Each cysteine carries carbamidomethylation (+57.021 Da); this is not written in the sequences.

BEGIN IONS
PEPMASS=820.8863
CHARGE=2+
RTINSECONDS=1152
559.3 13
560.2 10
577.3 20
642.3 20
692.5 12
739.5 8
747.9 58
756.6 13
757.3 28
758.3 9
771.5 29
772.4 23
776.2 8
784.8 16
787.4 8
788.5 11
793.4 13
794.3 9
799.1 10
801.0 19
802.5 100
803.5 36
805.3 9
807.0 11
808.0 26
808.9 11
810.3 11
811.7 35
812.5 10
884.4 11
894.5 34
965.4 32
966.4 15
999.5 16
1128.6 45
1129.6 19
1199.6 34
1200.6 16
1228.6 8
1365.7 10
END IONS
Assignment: AGEALAYAHDTQHEK - near certain
Modifications: none; Elemental formula: C70H105N21O25; Bonds covered: 9 of 14; From protein: 26S proteasome non-ATPase regulatory subunit 1 homolog (CHLRE_17g727950v5, A0A2K3CQS9); Neutral mass: 1639.758 Da
Peaks accounted for: y5 (642.3), y12²⁺ (692.5), b14²⁺ or y13-H2O²⁺ (747.9), y6 (757.3), y6 iso1 (758.3), parent-H2O²⁺ (811.7), b9 (884.4), y7 (894.5), y8 (965.4), y8 iso1 (966.4), b10 (999.5), y9 (1128.6), y9 iso1 (1129.6), y10 (1199.6), y10 iso1 (1200.6), b12 (1228.6), b13 (1365.7)

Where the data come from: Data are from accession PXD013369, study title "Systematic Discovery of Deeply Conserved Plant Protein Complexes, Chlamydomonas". The sample is from Chlamydomonas reinhardtii. enzyme=trypsin. The data were collected using CID fragmentation. Fragment masses are of low resolution, good to about 0.5 m/z.